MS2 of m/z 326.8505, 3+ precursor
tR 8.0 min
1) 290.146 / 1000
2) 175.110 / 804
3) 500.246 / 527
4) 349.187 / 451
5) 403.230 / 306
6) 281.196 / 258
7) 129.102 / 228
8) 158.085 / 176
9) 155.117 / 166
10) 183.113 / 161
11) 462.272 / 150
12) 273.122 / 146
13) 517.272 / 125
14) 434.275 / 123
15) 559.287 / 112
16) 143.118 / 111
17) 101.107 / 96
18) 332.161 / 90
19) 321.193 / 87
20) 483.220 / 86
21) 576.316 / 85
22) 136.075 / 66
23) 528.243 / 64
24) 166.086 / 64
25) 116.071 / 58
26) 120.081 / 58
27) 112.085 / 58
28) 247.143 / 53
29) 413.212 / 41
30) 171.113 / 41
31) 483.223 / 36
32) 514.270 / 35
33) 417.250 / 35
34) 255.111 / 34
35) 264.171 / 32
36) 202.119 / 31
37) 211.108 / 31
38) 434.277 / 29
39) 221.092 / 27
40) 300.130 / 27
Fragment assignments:
y2	290.146
y3	403.230
y3 2+	202.119
y4	517.272
b3	349.187
b4	462.272
b5	576.316
y2-NH3	273.122
y4-NH3	500.246
b3-NH3	332.161
b5-NH3	559.287
a1	101.107
a2	264.171
a3	321.193
a4	434.277
internal GL-CO	143.118
internal GL	171.113
internal YG	221.092
Imm-Y	136.075
Top hit: KYGLNIDR (98%)
Calculated mass: 977.5294 Da | Precursor mass error: +0.2 ppm | Cleavages seen: 4 of 7 | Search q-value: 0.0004 | Observed mass: 977.530 Da

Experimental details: Proteolysis was carried out with trypsin.